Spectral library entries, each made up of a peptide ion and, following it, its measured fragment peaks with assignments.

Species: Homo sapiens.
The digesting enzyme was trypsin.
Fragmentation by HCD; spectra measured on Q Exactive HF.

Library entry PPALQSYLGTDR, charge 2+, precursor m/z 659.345
110.071/21
110.334/13
113.965/14
116.286/14
120.081/35
129.102/18
136.075/37 imm Y
169.095/32 internal PA
175.118/63 y(1)
195.111/27 b(2)
219.113/29
239.803/23
275.094/25
281.399/21
282.180/36 internal PAL
331.404/24
367.107/30
431.233/68
448.216/29 y(4)
527.268/31
610.813/100 y(11)++
642.321/55
724.366/36 y(6)
811.389/90 y(7)
939.439/71 y(8)
1052.526/63 y(9)
1123.566/82 y(10)
1220.610/98 y(11)
Certainty: 99%